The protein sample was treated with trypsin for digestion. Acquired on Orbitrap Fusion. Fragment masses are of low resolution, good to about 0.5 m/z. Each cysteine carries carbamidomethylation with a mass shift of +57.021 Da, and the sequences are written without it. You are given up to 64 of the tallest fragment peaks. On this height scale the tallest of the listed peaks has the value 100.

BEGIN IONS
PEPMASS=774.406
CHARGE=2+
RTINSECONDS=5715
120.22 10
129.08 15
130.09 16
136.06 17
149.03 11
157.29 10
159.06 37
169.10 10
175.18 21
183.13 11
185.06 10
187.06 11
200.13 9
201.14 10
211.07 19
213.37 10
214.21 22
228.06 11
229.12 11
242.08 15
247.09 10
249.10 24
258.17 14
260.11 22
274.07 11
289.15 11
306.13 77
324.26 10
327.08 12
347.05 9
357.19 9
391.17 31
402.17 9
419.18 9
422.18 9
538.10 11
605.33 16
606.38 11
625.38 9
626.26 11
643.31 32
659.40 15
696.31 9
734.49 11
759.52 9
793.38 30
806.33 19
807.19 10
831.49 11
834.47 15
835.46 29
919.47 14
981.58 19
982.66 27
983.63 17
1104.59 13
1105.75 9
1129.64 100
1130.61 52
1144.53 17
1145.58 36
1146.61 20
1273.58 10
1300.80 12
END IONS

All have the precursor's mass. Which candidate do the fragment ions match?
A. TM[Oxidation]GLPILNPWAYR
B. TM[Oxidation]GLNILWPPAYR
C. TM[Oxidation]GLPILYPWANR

Candidate C. Count of matched b and y ions: 7 for A, 6 for B and 9 for C.

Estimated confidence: 99%
What each peak is: 136.06 -> Y immonium | 159.06 -> W immonium | 175.18 -> y1 | 249.10 -> b2 | 289.15 -> y2 | 306.13 -> b3 | 391.17 -> a4 | 419.18 -> b4 | 625.38 -> y5-18 | 643.31 -> y5 | 806.33 -> y6 | 807.19 -> y6 iso1 | 919.47 -> y7 | 1129.64 -> y9 | 1130.61 -> y9 iso1